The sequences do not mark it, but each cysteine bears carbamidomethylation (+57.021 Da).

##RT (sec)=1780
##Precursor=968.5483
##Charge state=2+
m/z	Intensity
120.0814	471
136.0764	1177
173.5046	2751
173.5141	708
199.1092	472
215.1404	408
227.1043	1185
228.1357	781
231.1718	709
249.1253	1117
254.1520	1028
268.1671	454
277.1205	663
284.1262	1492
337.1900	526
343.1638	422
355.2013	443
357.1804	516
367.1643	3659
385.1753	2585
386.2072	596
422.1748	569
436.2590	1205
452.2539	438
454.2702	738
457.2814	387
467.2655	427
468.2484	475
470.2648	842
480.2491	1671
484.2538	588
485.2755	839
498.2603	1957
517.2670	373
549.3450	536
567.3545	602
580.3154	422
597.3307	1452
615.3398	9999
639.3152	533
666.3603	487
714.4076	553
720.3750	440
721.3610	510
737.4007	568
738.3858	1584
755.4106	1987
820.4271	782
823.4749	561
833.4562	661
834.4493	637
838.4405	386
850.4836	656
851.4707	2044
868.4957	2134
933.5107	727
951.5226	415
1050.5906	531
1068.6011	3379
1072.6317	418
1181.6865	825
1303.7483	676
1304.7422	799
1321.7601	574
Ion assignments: 199.1092 [internal PE-CO], 215.1404 [internal TI], 227.1043 [internal PE], 228.1357 [internal LN], 231.1718 [y2], 254.1520 [b3-H2O], 268.1671 [internal PLG], 284.1262 [internal PEG], 355.2013 [internal PLGS], 385.1753 [internal PEGT], 386.2072 [b4], 454.2702 [internal PLGSV], 457.2814 [a5], 467.2655 [b5-H2O], 468.2484 [b5-NH3], 485.2755 [b5], 498.2603 [internal PEGTI], 597.3307 [y6-H2O], 615.3398 [y6], 639.3152 [b7-NH3], 714.4076 [y7], 737.4007 [b8-H2O], 738.3858 [b8-NH3], 755.4106 [b8], 850.4836 [b9-H2O], 851.4707 [b9-NH3], 868.4957 [b9], 1050.5906 [y11-H2O], 1068.6011 [y11], 1181.6865 [y12], 1303.7483 [b14-H2O], 1304.7422 [b14-NH3], 1321.7601 [b14]
Sequence: ASLNVGNVLPLGSVPEGTIV 0.90
Modifications: none
Formula: C86H146N22O28
Theoretical neutral mass: 1935.0677 Da
Precursor mass error: +7.4 ppm
Intensity explained: 63%
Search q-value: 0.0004
Source protein: Large ribosomal subunit protein uL2B (RPL2B, P0CX46)
Protein positions: 94-113
Organism: Saccharomyces cerevisiae
Observed mass: 1935.082 Da

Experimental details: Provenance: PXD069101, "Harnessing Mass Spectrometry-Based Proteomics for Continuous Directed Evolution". Origin (species): Saccharomyces cerevisiae. Yeast OrthoRep populations carrying the Arabidopsis methionine synthases AtMS1 or AtMS2 were continuously evolved under rising selenomethionine in methionine-free medium. Label-free untargeted proteomics compared evolved with unevolved (starter) populations of each enzyme to assess target enzyme abundance and host methionine metabolic adaptation. Conditions of this sample: method: nano C18 LC, Orbitrap Fusion DDA, label-free. The digesting enzyme was trypsin. Dissociation method: HCD.